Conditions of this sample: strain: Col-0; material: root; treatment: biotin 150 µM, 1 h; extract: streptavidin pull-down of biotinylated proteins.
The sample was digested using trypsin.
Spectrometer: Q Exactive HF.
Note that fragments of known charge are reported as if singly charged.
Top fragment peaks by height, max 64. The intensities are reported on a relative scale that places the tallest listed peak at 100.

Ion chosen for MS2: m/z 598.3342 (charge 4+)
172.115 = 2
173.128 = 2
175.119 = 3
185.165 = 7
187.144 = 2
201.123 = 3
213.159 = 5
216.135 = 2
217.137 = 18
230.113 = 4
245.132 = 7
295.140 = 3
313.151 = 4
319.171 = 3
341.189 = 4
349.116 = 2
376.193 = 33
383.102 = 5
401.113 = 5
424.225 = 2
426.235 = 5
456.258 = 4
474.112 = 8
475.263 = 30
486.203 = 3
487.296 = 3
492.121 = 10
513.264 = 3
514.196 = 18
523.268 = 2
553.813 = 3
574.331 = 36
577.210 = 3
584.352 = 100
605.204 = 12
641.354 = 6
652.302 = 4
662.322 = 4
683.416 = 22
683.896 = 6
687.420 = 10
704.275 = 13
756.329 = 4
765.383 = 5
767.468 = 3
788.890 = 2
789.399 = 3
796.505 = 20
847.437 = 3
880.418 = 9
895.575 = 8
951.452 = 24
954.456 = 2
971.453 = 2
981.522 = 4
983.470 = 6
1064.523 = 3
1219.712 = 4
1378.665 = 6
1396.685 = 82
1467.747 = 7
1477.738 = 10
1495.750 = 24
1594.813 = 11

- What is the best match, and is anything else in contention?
  PSQLSKPGSVWNDVVLVPSRPK
P(correct): 99%

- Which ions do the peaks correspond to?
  [(173.128, "LS-CO internal"), (185.165, "VL-CO internal"), (201.123, "LS internal"), (213.159, "VL internal"), (216.135, "SK internal"), (295.140, "b3-H2O"), (313.151, "b3"), (341.189, "PSR internal"), (426.235, "b4"), (487.296, "y4"), (513.264, "b5"), (584.352, "y5"), (641.354, "b6"), (683.416, "y6"), (789.399, "b15-NH3²⁺"), (796.505, "y7"), (895.575, "y8"), (981.522, "b10"), (1378.665, "b13-H2O"), (1396.685, "b13"), (1467.747, "a14"), (1477.738, "b14-H2O"), (1495.750, "b14"), (1594.813, "b15")]

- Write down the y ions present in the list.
  y4, y5, y6, y7 and y8.

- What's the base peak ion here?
  That peak, m/z 584.352, is y5: the last 5 residues (PSRPK), charge 1+.